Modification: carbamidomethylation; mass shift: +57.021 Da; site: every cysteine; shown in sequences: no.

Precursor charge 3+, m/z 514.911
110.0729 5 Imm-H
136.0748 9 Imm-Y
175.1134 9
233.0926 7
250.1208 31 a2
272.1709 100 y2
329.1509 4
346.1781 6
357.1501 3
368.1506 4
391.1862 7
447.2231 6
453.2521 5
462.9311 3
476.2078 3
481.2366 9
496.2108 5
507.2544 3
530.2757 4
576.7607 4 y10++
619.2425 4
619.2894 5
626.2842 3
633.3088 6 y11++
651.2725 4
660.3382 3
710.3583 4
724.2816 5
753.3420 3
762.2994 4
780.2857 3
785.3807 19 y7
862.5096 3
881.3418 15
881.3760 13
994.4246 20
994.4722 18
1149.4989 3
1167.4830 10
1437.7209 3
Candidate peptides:
1. NYLTEHPEATDPR (0.90)
Molecular formula: C66H99N19O24 | Share of listed intensity explained: 46% | Cleavages seen: 4 of 12 | Organism: Escherichia coli | Measured neutral mass: 1541.711 Da | Residues whose order the peaks leave open: N1-Y2, T4-H6, P7-D11, P12-R13

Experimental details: In terms of species, the sample is from Escherichia coli. The sample: extract: phosphopeptide enrichment. Digested with trypsin. Measured on TripleTOF 5600.